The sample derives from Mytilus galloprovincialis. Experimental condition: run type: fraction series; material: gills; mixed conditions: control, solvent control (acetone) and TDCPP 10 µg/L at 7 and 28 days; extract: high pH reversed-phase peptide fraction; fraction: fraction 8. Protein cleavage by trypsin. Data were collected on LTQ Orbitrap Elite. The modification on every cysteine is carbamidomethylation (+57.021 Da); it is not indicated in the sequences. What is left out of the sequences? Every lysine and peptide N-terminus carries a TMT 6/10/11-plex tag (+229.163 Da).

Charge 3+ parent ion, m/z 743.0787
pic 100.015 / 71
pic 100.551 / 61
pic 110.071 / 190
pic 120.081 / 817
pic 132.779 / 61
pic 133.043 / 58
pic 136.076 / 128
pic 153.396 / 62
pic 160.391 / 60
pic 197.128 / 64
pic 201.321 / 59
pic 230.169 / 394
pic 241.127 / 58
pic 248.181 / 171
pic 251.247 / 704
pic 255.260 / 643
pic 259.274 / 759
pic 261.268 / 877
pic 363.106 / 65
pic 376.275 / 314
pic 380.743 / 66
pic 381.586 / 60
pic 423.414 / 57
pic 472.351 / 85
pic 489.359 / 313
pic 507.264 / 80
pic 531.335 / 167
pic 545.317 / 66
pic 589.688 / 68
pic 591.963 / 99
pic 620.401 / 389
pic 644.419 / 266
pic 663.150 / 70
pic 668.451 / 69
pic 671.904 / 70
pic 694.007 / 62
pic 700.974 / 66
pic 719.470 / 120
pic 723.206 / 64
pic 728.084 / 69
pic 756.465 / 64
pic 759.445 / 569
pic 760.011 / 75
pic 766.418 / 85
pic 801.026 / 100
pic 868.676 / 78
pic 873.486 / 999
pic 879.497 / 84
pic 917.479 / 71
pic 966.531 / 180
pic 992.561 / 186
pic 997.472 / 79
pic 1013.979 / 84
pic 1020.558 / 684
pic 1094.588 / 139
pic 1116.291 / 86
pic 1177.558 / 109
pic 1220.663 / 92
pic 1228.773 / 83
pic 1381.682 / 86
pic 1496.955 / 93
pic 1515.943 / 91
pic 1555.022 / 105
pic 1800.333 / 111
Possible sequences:
1) SLTLDNFIQSCVMLK (0.99)
Modifications: only the fixed ones; Formula: C93[13C]8H169N21[15N]2O28S2; Share of listed intensity explained: 46%; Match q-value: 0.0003; Organism: Mytilus galloprovincialis; Precursor neutral mass: 2226.214 Da
Assignments: 120.081 imm. F, 133.043 imm. C(cam), 230.169 tag ion, 376.275 y1, 489.359 y2, 531.335 b3, 620.401 y3, 644.419 b4, 719.470 y4, 759.445 b5, 873.486 b6, 879.497 y5, 966.531 y6, 992.561 a7, 1020.558 b7, 1094.588 y7